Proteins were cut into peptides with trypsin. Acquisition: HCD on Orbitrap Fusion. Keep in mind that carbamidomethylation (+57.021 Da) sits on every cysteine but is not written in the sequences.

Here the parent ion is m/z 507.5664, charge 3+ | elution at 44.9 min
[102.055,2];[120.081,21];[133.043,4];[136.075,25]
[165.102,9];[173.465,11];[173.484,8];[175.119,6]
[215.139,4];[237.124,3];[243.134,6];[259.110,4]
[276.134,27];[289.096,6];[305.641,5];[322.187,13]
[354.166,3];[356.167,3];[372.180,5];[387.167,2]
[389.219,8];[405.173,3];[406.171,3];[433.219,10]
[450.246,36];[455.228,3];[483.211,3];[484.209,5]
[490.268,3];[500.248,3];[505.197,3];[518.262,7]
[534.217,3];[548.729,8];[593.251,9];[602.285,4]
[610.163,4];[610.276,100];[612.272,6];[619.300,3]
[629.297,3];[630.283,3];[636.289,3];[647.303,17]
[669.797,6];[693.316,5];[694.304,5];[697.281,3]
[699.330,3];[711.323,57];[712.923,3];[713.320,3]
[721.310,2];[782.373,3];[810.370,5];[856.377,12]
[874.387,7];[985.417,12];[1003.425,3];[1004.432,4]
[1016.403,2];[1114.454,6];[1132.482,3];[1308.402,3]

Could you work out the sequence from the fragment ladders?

A precursor at m/z 507.5664 with charge 3+ means a neutral mass of 1519.677 Da.

From a start of water plus a proton (19.018), the y ions read from the C-terminal end:
y1 175.119: +156.101 = R
y2 322.187: +147.068 = F
y3 450.246: +128.059 = Q
y4 610.276: +160.030 = C(+57.02)
y5 711.323: +101.047 = T
y6 874.387: +163.064 = Y
y7 1003.425: +129.038 = E
y8 1132.482: +129.057 = E
From the last y ion to the intact peptide (MH+): 388.20 = a gap that this step does not resolve

The b ions, taken from the N-terminus, build up from a proton (1.007):
b2 276.134: +275.127 = a gap (could be F + Q, or K + M(+15.99), in either order)
b3 389.219: +113.085 = L/I
b4 518.262: +129.043 = E
b5 647.303: +129.041 = E
b6 810.370: +163.067 = Y

Result: (275.127 Da)LEEYTCQFR, incomplete where a mass is shown. Leu and Ile weigh the same, so both are written L.

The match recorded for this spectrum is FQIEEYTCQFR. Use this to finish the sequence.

The gap of 275.127 is FQ, calculated 275.127.
Total: 1519.677 Da calculated, 1519.677 Da from the precursor.

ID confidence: 99%
Fragment matches: 610.276: y(4); 711.323: y(5); 450.246: y(3); 276.134: b(2); 136.075: imm Y; 120.081: imm F; 647.303: b(5); 322.187: y(2); 856.377: y(6)-H2O; 985.417: y(7)-H2O; 433.219: y(3)-NH3; 593.251: y(4)-NH3; 389.219: b(3); 518.262: b(4); 874.387: y(6); 175.119: y(1); 243.134: int IE; 289.096: int CQ; 1114.454: y(8)-H2O; 810.370: b(6); 305.641: y(4)++; 693.316: y(5)-H2O; 694.304: y(5)-NH3; 215.139: int IE-CO; 259.110: b(2)-NH3; 133.043: imm C(cam); 356.167: y(5)++; 782.373: a(6); 1003.425: y(7); 630.283: b(5)-NH3; 490.268: a(4); 1132.482: y(8); 500.248: b(4)-H2O; 629.297: b(5)-H2O; 102.055: imm E